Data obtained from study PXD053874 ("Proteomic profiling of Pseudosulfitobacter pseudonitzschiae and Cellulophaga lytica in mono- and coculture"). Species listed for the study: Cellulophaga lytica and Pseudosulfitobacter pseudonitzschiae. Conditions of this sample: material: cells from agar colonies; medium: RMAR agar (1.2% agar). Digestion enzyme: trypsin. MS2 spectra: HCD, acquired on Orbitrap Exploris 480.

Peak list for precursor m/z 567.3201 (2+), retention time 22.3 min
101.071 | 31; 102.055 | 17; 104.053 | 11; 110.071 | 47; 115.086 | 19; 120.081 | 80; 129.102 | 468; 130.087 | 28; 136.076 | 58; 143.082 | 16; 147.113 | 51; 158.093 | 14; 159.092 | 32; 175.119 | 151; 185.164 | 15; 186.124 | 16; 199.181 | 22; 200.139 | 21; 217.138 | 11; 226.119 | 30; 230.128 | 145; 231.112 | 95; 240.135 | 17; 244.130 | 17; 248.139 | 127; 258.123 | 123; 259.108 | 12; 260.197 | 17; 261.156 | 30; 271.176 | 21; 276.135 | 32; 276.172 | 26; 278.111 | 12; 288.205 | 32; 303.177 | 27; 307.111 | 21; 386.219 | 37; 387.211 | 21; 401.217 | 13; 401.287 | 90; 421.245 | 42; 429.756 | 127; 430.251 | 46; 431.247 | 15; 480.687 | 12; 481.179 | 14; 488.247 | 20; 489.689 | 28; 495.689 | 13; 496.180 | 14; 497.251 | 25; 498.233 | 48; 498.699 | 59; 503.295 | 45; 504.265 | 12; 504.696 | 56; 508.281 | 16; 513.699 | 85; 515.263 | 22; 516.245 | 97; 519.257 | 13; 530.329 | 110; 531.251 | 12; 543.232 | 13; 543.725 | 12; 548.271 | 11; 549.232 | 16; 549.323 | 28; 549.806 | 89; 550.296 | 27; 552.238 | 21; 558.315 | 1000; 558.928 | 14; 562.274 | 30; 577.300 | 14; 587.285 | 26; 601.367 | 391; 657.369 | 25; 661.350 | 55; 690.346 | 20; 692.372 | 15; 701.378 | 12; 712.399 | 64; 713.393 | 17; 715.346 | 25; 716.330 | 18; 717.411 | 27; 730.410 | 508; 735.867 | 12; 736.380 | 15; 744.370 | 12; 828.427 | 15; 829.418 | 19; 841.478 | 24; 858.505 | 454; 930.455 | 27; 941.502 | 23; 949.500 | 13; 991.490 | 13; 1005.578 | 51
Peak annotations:
175.119	y1
288.205	y2
401.287	y3
530.329	y4
601.367	y5
730.410	y6
858.505	y7
429.756	y7^2
1005.578	y8
503.295	y8^2
276.135	b2
158.093	y1-17
271.176	y2-17
712.399	y6-18
841.478	y7-17
421.245	y7-17^2
258.123	b2-18
259.108	b2-17
386.219	b3-18
515.263	b4-18
516.245	b4-17
587.285	b5-17
715.346	b6-18
716.330	b6-17
828.427	b7-18
941.502	b8-18
101.071	a1
248.139	a2
558.315	prec-18^2
276.172	int(FK)
102.055	Imm-E
120.081	Imm-F
Interpretation: QFKEAELLR
Conf.: secure
Mass error: +1.4 ppm
Protein match: Amidase (Celly_0477, F0R9J0)
Residues: 540-548
Taxon: Cellulophaga lytica
Residues whose order the peaks leave open: none